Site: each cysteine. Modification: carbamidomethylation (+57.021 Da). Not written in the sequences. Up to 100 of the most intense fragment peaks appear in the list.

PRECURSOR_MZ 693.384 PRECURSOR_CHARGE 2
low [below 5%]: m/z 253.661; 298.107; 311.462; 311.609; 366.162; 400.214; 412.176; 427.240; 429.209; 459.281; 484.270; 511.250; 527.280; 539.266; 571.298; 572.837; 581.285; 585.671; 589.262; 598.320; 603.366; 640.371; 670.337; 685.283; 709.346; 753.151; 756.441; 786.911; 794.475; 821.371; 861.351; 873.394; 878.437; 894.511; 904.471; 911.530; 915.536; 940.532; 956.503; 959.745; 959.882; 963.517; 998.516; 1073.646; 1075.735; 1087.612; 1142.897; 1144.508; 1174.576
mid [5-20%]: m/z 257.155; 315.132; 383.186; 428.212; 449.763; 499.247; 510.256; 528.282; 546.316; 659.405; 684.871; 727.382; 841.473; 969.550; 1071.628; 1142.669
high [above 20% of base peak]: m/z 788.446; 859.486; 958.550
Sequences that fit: {"NEALVAEISALQK": 0.99}
PTMs: none
Chemical formula: C60H104N16O21
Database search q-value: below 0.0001
From protein: Up-regulated during septation protein 1 domain-containing protein (PDIGIT_LOCUS3650, A0A9W4XRZ4)
Position in protein: 737-749
Measured neutral mass: 1384.753 Da
Order taken from the database: N1-E2, S9-A10, L11-K13
Peak labels: y5 (546.316); y6 (659.405); y7 (788.446); y8 (859.486); y9 (958.550); y10 (1071.628); y11 (1142.669); b3 (315.132); b4 (428.212); b5 (527.280); b6 (598.320); b10 (998.516); y8-H2O (841.473); y9-H2O (940.532); b3-NH3 (298.107); b5-NH3 (510.256); b6-NH3 (581.285); b7-H2O (709.346); a4 (400.214); precursor-NH3++ (684.871)

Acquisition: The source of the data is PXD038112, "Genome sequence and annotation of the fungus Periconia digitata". Species: Periconia digitata. The sample: strain: Y3 (CNCM I-4278); material: mycelium. The digesting enzyme was trypsin. Acquired on timsTOF Pro.